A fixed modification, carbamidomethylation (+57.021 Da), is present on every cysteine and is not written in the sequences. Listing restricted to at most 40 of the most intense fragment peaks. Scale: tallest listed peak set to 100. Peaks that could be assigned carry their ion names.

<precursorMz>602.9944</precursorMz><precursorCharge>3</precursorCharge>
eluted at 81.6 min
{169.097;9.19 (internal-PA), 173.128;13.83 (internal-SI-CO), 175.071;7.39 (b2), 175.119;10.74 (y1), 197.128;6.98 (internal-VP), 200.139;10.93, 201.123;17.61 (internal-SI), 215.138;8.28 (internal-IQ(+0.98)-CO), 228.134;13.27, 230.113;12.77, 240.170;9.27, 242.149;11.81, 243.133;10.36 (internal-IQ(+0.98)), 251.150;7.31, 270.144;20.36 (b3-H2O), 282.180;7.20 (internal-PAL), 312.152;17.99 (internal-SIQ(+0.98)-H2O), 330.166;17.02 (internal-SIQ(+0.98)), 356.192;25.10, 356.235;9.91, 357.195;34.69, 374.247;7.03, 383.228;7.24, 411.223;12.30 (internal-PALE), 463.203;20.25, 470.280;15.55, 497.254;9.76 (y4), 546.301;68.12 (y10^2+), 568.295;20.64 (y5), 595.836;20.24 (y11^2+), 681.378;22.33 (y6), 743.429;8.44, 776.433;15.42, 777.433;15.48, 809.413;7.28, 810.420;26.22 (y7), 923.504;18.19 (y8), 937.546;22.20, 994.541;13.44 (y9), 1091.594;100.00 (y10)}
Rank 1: SSIQ(+0.98)SIVPALEIANAHR (high)
Molecular formula: C78H131N23O26 | Precursor mass error: -1.2 ppm | Share of listed intensity explained: 64% | Precursor neutral mass: 1805.961 Da

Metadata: The sample was prepared from Homo sapiens. Sample conditions: strain: NB4; material: cells; medium: RPMI-1640; method: label-free nanoLC-MS/MS, Q Exactive, Top10 HCD. Tandem mass spectra were obtained by HCD.